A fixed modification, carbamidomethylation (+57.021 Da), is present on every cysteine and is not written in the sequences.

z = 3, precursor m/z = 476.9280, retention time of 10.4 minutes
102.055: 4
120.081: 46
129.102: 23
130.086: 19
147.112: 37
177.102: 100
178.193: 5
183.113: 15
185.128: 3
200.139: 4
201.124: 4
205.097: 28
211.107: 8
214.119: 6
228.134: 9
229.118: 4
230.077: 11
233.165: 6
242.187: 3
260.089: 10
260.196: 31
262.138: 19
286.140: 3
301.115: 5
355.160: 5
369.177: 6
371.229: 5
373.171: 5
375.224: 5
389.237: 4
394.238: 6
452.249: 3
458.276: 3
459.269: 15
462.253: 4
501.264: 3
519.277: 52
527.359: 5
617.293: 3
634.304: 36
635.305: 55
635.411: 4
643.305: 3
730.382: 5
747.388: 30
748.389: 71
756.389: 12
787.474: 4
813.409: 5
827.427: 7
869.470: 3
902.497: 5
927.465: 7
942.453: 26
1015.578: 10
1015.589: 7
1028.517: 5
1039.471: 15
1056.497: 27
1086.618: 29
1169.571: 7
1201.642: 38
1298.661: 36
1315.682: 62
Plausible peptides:
  LNDALDRLEELK (0.99)
Calculated monoisotopic mass: 1427.7620 Da; Error: +0.1 ppm; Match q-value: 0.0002; Neutral mass: 1427.762 Da
Matched peaks: y1 = 147.112, y2 = 260.196, y3 = 389.237, y6 = 787.474, y6++ = 394.238, y7 = 902.497, y8 = 1015.578, y9 = 1086.618, y10 = 1201.642, y11 = 1315.682, b2 = 228.134, b10 = 1169.571, y1-H2O = 129.102, y1-NH3 = 130.086, y2-H2O = 242.187, y3-H2O = 371.229, y4-NH3 = 501.264, y11-NH3 = 1298.661, b2-NH3 = 211.107, a2 = 200.139, internal NDA = 301.115, E immonium = 102.055

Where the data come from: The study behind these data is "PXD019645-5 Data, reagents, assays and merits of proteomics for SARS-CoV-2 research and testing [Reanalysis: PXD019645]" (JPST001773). Proteolytic enzyme: trypsin. Mass spectrometer used: Orbitrap Fusion Lumos.